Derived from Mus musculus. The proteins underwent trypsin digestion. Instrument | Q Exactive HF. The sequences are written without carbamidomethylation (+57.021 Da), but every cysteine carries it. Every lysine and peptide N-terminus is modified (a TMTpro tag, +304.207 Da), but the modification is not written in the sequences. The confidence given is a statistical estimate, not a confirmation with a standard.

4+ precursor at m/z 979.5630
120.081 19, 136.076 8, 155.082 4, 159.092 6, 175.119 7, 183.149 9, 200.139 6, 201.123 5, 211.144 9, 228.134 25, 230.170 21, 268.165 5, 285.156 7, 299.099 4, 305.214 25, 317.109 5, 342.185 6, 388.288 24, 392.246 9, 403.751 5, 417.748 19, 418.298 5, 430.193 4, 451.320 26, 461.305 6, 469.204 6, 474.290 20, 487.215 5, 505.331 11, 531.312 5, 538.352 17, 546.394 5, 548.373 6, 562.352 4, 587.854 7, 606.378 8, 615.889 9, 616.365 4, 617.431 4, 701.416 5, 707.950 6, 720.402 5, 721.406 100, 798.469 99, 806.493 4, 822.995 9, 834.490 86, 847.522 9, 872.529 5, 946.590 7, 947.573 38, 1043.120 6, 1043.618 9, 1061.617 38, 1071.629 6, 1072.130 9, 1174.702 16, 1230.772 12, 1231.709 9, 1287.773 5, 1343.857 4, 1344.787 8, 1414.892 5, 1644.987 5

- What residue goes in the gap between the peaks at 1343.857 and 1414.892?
  Gap 71.035: alanine (A), residue mass 71.037.

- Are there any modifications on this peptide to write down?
  No, none.

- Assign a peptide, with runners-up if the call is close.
  SITDIINIGIGGSDLGPLMVTEALKPYSK
Assignment confidence: almost certain

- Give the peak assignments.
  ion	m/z
imm Y	136.076
internal GP	155.082
internal PL-CO	183.149
internal IN-CO	200.139
internal VT	201.123
internal PL	211.144
internal IN	228.134
internal LGP	268.165
internal NIG	285.156
whole tag	305.214
internal GGSD	317.109
internal PLM	342.185
b1	392.246
y1	451.320
b2	505.331
y2	538.352
internal LK	546.394
b3	606.378
y5++	615.889
internal ALK	617.431
y3	701.416
y7++	707.950
b4	721.406
y4	798.469
a5	806.493
y9++	822.995
b5	834.490
y10++	872.529
b6	947.573
y13++	1043.120
y13++ M+1	1043.618
b7	1061.617
y14++	1071.629
y14++ M+1	1072.130
b8	1174.702
y5	1230.772
y6	1343.857
y7	1414.892
y9	1644.987

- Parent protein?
  Glucose-6-phosphate isomerase (Gpi, P06745), residues 148 to 176 (shared; other genes: 1).

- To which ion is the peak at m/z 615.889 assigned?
  For m/z 615.889, the assignment is y5++: the last 5 residues (KPYSK), charge 2+.

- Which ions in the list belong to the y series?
  y1, y2, y3, y4, y5, y6, y7, y9, y10, y13 and y14.